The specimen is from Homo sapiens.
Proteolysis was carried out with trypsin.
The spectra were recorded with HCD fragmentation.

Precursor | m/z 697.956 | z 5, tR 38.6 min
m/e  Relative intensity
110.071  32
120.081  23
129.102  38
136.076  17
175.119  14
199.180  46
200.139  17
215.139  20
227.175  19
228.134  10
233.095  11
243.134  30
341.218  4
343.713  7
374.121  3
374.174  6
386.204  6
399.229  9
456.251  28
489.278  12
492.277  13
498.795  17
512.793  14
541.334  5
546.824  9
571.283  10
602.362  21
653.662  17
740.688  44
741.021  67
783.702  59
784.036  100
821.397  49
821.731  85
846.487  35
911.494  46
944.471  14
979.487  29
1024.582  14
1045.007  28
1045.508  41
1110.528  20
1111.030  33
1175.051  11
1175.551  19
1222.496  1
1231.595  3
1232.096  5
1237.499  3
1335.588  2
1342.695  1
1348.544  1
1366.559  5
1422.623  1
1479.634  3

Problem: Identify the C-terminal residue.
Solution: Arginine, R.

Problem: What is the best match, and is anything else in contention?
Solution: LIKGEAGQNLLEMMAC(+57.02)DRLSQSGHMLLNLSR
Reliability: secure, 99%

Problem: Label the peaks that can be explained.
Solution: 784.036: y20+++ M+1; 821.731: y21+++ M+1; 741.021: y19+++ M+1; 783.702: y20+++; 821.397: y21+++; 199.180: a2; 911.494: b9; 740.688: y19+++; 1045.508: y18++ M+1; 846.487: y7; 1111.030: y19++ M+1; 110.071: immonium H; 243.134: LE internal; 979.487: y17++; 1045.007: y18++; 456.251: b9++; 602.362: y5; 215.139: LE-CO internal; 1110.528: y19++; 227.175: b2; 1175.551: y20++ M+1; 200.139: NL-CO internal; 1024.582: b10; 512.793: b10++; 175.119: y1; 492.277: y8++; 489.278: y4; 1175.051: y20++; 228.134: NL internal; 399.229: b8++; 374.174: LEM internal; 386.204: KGEA internal; 1232.096: y21++ M+1; 541.334: b5; 341.218: NLL internal; 1231.595: y21++; 1342.695: y12

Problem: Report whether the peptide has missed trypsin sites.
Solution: 2, located after K3 and R18.

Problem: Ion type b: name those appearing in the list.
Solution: b2, b5, b8, b9 and b10.